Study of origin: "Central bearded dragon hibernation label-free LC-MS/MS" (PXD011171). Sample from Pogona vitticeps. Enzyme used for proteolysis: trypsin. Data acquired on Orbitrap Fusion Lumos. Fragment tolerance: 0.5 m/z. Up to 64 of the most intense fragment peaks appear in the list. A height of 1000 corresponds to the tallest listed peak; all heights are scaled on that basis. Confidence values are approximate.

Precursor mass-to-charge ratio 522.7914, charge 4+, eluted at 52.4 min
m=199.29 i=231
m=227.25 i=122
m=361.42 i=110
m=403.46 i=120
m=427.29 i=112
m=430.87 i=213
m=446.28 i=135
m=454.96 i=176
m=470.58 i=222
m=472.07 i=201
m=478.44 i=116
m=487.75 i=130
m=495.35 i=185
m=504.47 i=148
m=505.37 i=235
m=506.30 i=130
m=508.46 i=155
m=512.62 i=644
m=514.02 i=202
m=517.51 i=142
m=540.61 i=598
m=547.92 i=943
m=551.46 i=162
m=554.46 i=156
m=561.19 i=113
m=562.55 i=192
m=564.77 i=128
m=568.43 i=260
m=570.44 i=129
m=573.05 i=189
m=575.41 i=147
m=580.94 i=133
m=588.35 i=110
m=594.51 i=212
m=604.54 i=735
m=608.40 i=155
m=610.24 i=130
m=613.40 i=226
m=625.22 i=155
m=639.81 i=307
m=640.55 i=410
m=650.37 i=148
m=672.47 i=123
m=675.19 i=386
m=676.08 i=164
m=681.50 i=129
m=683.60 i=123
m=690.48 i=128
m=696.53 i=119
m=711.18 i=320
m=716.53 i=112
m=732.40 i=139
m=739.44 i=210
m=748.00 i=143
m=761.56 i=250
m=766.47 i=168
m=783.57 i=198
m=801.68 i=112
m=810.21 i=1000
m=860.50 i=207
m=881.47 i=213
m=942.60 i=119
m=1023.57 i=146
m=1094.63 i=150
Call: IINEPTAAAIAYGLDKKGSR, high, 99%
Mods: none; Elemental formula: C92H154N26O29; Theoretical neutral mass: 2087.1375 Da; Explained intensity: 49%; Order not fixed by the main ion series: N3-E4, G13-L14, K16-R20
Fragment annotation: 575.41 -> y5, 690.48 -> y6, 860.50 -> y8, 430.87 -> y8²⁺, 1023.57 -> y9, 512.62 -> y9²⁺, 1094.63 -> y10, 547.92 -> y10²⁺, 604.54 -> y11²⁺, 639.81 -> y12²⁺, 675.19 -> y13²⁺, 711.18 -> y14²⁺, 761.56 -> y15²⁺, 810.21 -> y16²⁺, 540.61 -> y16³⁺, 227.25 -> b2, 739.44 -> b7, 881.47 -> b9, 650.37 -> b6-H2O